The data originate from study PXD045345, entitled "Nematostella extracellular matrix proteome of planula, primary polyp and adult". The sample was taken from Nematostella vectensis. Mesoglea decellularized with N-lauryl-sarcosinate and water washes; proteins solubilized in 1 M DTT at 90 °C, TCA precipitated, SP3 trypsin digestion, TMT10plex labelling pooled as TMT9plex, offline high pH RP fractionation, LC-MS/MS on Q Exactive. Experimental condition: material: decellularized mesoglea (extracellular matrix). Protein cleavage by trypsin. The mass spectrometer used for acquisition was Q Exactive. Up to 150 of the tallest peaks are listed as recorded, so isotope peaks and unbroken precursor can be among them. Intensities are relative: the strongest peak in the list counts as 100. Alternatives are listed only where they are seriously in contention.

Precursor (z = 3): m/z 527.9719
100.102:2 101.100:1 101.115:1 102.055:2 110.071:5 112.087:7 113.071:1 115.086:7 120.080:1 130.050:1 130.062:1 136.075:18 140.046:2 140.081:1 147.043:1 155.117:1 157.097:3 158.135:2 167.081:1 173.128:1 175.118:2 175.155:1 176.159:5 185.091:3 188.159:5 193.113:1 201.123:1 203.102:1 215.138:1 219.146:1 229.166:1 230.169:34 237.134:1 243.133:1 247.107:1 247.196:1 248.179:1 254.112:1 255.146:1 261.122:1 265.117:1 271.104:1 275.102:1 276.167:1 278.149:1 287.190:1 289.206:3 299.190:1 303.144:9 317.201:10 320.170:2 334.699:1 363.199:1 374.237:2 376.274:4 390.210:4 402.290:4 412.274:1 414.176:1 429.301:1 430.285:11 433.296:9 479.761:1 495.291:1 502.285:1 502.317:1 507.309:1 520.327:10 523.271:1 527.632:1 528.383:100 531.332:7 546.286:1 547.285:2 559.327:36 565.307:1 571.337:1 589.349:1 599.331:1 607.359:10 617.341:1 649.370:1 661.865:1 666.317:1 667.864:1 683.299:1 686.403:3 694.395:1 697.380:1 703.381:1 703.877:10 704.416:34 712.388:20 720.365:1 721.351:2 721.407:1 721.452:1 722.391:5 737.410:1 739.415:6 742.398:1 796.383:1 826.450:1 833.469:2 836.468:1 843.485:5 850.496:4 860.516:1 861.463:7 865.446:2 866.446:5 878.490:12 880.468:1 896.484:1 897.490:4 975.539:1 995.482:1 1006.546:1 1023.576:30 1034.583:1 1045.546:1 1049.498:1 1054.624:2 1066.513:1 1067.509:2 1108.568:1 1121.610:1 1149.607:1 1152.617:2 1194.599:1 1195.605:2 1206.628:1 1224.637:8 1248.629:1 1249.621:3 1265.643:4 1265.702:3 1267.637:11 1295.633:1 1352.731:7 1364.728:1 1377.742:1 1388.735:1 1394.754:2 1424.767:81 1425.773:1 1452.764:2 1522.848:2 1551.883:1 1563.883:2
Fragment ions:
376.27 → y1 +K[+229.1629]
433.30 → y2 +G
520.33 → y3 +S
607.36 → y4 +S
704.42 → y5 +P
860.52 → y6 +R
1023.58 → y7 +Y
1152.62 → y8 +E
1265.70 → y9 +I
317.20 → b1 +[+229.1629]-S
430.29 → b2 +I
559.33 → b3 +E
722.39 → b4 +Y
878.49 → b5 +R
975.54 → b6 +P
1149.61 → b8 +SS
1206.63 → b9 +G
502.32 → y3-H2O
589.35 → y4-H2O
686.40 → y5-H2O
843.49 → y6-NH3
1006.55 → y7-NH3
412.27 → b2-H2O
861.46 → b5-NH3
479.76 → b6-NH3^2
1045.55 → b7-NH3
289.21 → a1
402.29 → a2
531.33 → a3
694.40 → a4
850.50 → a5
1121.61 → a8
157.10 → PS-CO internal
167.08 → PS-H2O internal
185.09 → PS internal
215.14 → IE-CO internal
243.13 → IE internal
320.17 → YR internal
102.06 → immonium E
112.09 → immonium R-NH3
136.08 → immonium Y
230.17 → tag ion
Proposed peptides:
1. [+229.1629]-SIEYRPSSGK[+229.1629]	secure
Modifications: a TMT 6/10/11-plex tag on the N-terminus and a TMT 6/10/11-plex tag on K10
Chemical formula: C64[13C]8H118N16[15N]2O21
Bonds covered: 9 of 9
Taxon: Nematostella vectensis